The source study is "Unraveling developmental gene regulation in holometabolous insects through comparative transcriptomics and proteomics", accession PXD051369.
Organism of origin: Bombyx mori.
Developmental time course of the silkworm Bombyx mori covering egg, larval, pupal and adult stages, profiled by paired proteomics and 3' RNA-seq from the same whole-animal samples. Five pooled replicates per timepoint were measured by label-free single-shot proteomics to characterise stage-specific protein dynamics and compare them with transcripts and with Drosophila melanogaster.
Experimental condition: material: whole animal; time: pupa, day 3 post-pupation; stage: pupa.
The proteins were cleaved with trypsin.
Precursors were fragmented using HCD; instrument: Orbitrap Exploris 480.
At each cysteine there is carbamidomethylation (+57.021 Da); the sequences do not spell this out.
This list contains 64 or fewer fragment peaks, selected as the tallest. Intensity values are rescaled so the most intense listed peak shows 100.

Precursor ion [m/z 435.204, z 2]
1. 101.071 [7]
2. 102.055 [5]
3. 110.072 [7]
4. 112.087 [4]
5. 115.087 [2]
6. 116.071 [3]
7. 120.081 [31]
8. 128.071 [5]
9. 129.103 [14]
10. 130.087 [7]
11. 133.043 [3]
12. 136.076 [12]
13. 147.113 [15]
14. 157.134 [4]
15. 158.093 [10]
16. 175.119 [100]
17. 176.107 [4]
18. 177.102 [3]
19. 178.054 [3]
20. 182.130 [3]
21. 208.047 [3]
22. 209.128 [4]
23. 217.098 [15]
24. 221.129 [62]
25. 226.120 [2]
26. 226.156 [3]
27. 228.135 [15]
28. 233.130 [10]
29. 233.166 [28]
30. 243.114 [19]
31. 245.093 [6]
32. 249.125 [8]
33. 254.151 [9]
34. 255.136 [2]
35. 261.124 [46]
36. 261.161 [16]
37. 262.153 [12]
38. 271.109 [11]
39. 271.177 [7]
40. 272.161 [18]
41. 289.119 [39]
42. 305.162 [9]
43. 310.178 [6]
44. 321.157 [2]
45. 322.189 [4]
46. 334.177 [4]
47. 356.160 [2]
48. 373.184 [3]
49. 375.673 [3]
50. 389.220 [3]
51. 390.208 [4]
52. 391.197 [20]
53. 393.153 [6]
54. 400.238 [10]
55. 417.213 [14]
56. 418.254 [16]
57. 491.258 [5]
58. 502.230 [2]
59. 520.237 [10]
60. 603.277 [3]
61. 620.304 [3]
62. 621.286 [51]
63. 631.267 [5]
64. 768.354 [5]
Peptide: TFTEESR - secure
Modified residues: none
Intensity explained: 43%
Backbone bonds with an ion: 6 of 6
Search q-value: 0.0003
Precursor neutral mass: 868.393 Da
Residues whose order the peaks leave open: none
Fragment ions: imm. E at 102.06, imm. R-NH3 at 112.09, imm. F at 120.08, y(1)-NH3 at 158.09, y(1) at 175.12, a(2) at 221.13, b(2) at 249.13, y(2) at 262.15, y(3)-H2O at 373.18, y(6)-H2O++ at 375.67, y(3) at 391.20, y(4)-H2O at 502.23, y(4) at 520.24, y(5)-H2O at 603.28, y(5) at 621.29, y(6) at 768.35